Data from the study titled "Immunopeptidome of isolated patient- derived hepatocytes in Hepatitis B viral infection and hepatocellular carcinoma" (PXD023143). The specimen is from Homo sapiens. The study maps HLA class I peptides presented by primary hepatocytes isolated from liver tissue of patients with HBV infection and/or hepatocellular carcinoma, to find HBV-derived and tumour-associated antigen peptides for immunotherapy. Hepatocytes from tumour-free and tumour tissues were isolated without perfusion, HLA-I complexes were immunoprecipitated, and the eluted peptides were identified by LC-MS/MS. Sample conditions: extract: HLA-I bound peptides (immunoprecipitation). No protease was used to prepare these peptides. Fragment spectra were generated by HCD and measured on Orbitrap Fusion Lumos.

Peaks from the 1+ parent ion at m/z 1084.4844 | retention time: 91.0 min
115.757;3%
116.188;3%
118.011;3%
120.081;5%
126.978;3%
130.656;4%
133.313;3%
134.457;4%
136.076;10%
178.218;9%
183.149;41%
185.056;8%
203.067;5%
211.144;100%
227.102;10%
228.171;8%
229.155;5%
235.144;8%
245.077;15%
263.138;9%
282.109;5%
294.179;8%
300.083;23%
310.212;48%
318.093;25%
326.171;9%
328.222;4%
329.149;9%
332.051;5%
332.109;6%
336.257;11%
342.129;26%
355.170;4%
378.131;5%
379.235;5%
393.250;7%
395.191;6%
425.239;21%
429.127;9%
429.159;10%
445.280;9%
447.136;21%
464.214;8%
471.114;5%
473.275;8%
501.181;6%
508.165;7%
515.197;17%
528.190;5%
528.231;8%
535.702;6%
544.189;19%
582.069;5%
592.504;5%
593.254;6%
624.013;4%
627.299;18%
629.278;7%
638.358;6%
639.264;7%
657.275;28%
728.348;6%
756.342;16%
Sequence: DSDEPLVYF
Match confidence: 0.99
Modifications: none
Calculated monoisotopic mass: 1083.4761 Da
Mass error: +1.0 ppm
Intensity explained: 37%
Bonds covered: 6 of 8
Protein match: Long-chain-fatty-acid--CoA ligase 1 (ACSL1, P33121)
Location: 77-85
Residues the ladder does not order: D1-S2, Y8-F9
Explained peaks:
| m/z | ion |
|---|---|
| 120.08 | immonium F |
| 136.08 | immonium Y |
| 203.07 | b2 |
| 310.21 | int(PLV) |
| 318.09 | b3 |
| 329.15 | y2 |
| 332.11 | int(SDE) |
| 342.13 | int(DEP) |
| 429.13 | b4-18 |
| 429.16 | int(SDEP) |
| 447.14 | b4 |
| 473.28 | int(PLVY) |
| 544.19 | b5 |
| 629.28 | a6 |
| 638.36 | y5 |
| 639.26 | b6-18 |
| 657.28 | b6 |
| 728.35 | a7 |
| 756.34 | b7 |